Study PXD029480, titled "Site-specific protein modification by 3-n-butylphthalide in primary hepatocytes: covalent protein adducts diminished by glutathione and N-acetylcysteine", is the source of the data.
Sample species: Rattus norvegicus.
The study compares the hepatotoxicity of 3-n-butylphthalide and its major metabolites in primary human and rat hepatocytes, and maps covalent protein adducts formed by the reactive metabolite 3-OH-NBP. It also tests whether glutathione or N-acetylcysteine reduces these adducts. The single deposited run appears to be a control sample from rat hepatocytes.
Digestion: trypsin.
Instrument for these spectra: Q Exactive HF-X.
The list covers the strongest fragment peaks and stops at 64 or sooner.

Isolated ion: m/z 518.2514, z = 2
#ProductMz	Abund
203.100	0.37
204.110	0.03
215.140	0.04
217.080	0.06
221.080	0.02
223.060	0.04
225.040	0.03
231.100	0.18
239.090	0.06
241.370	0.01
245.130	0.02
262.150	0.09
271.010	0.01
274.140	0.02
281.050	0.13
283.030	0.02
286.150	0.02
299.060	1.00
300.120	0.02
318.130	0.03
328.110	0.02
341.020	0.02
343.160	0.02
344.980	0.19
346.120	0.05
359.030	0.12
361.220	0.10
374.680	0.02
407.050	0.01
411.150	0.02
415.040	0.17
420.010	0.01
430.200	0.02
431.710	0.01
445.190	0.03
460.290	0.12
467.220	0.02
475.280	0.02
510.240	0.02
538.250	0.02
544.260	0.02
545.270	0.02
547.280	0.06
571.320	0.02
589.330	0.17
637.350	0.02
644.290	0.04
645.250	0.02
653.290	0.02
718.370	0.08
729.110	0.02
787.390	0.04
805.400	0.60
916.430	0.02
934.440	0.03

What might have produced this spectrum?
TESEEVVSR
Reliability: very high, 99%
Alternative assignments: n/a

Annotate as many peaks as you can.
203.100 a2, 217.080 internal ES, 231.100 b2, 262.150 y2, 300.120 b3-H2O, 318.130 b3, 361.220 y3, 445.190 internal SEEV, 460.290 y4, 571.320 y5-H2O, 589.330 y5, 718.370 y6, 787.390 y7-H2O, 805.400 y7, 916.430 y8-H2O, 934.440 y8

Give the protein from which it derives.
Prelamin-A/C (Lmna, P48679), residues 64 to 72.

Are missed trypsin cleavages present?
It has none.